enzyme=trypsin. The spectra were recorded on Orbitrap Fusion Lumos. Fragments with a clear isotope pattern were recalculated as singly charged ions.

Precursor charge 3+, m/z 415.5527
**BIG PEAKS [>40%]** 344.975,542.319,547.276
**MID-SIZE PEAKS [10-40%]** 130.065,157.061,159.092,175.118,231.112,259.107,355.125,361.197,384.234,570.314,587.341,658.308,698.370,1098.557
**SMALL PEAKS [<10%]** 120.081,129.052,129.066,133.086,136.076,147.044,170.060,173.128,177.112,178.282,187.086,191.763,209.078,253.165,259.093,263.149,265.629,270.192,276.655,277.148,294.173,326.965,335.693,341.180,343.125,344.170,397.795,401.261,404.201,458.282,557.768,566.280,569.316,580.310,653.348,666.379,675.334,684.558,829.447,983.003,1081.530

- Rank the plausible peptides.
  LRNWQWWR - confident

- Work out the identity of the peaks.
    175.118 y1
  361.197 y2
  547.276 y3
  675.334 y4
  566.280 y7^2
  270.192 b2
  384.234 b3
  570.314 b4
  698.370 b5
  344.170 y2-NH3
  265.629 y3-NH3^2
  658.308 y4-NH3
  557.768 y7-NH3^2
  253.165 b2-NH3
  276.655 b4-H2O^2
  277.148 b4-NH3^2
  542.319 a4
  159.092 W immonium